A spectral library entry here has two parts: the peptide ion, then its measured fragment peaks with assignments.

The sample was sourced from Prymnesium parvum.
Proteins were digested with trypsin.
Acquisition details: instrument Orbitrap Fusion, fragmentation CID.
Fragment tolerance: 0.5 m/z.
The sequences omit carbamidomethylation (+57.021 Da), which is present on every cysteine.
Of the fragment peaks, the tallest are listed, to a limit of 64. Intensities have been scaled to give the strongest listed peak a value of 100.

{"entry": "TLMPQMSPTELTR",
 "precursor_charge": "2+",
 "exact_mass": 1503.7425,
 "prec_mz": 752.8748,
 "peaks": [[1229.53, 4, "b11"], [1159.56, 43, "y10"], [1067.46, 5], [1066.51, 4], [1065.57, 5], [1028.32, 6], [1008.61, 4], [1007.95, 4], [972.01, 4], [934.82, 9, "y8"], [934.47, 8], [894.09, 4], [869.88, 5], [856.31, 4], [803.45, 23, "y7"], [790.33, 4], [789.95, 6], [789.60, 4], [743.92, 17, "prec-H2O++"], [743.39, 20], [737.35, 5], [736.25, 4], [735.28, 4], [734.79, 6], [734.31, 4], [725.27, 5], [723.46, 4], [718.26, 6], [717.43, 9], [716.50, 11, "y6"], [708.44, 5], [703.26, 5], [702.55, 7], [702.21, 6], [700.24, 5], [695.43, 4], [688.31, 4], [686.41, 4], [684.32, 5, "b6-H2O"], [680.13, 5], [679.64, 8], [679.20, 5], [673.43, 4], [672.94, 5], [671.95, 7], [660.42, 6], [659.40, 6], [658.53, 5], [648.39, 26], [645.76, 34, "y11++"], [643.41, 4], [642.46, 8], [634.23, 4], [626.88, 4], [619.44, 4, "y5"], [603.37, 6], [581.41, 4], [580.25, 100, "y10++"], [537.36, 3], [509.48, 4], [503.17, 5], [471.28, 5], [437.35, 4], [301.12, 6]]}
Certainty: 99%

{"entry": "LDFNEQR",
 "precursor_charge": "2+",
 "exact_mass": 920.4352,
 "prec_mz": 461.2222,
 "peaks": [[808.33, 10, "y6"], [779.39, 6], [717.38, 15], [710.46, 4], [693.37, 62, "y5"], [658.36, 6], [632.37, 10], [619.27, 5, "b5"], [618.28, 11], [601.26, 5, "b5-H2O"], [597.29, 6], [558.35, 5], [546.25, 20, "y4"], [545.30, 10], [533.21, 11], [523.15, 4], [515.12, 5], [514.18, 21], [502.41, 7], [497.25, 4], [496.25, 16], [490.35, 8, "b4"], [486.23, 5], [472.35, 4], [454.85, 9], [452.72, 19], [452.00, 100, "prec-H2O++"], [444.94, 6], [443.85, 13], [443.02, 34], [432.20, 12, "y3"], [429.23, 10], [428.68, 9], [426.28, 5], [416.31, 5], [406.18, 5], [401.19, 7], [400.71, 7], [398.29, 7], [391.18, 7], [390.17, 24], [389.32, 49], [383.12, 5], [376.17, 15, "b3"], [371.12, 19], [370.29, 5], [369.18, 5], [359.19, 5], [347.12, 10, "y5++"], [304.17, 9], [303.25, 11, "y2"], [297.12, 5], [290.28, 4], [288.23, 10], [263.07, 5], [229.13, 30, "b2"], [223.09, 4], [221.07, 7], [205.12, 4], [201.14, 13, "a2"], [183.16, 9], [177.11, 6], [176.17, 5], [175.11, 19, "y1"]]}
Certainty: 99%

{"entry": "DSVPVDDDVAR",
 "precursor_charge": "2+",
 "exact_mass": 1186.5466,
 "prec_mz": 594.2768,
 "peaks": [[887.46, 40, "y8 M+1"], [886.51, 100, "y8"], [790.32, 1, "y7 M+1"], [789.38, 2, "y7"], [785.83, 2], [785.33, 7], [784.79, 4], [768.40, 2], [714.46, 1], [690.34, 4, "y6"], [638.29, 6], [637.35, 9], [585.77, 5], [585.23, 5], [580.28, 3], [579.88, 3], [579.46, 2], [576.39, 2], [575.24, 1], [570.61, 1], [556.60, 1], [556.17, 1], [542.39, 2], [541.74, 4], [536.87, 1], [523.33, 2], [498.25, 1, "b5"], [493.81, 3], [493.27, 7, "y9++"], [480.21, 2, "b5-H2O"], [444.26, 24], [443.75, 82, "y8++"], [312.08, 1], [303.14, 2], [302.11, 13, "b3"], [285.12, 3], [284.15, 36, "b3-H2O"], [274.18, 2], [256.19, 2], [203.08, 2, "b2"], [185.12, 2], [175.18, 1]]}
Certainty: 99%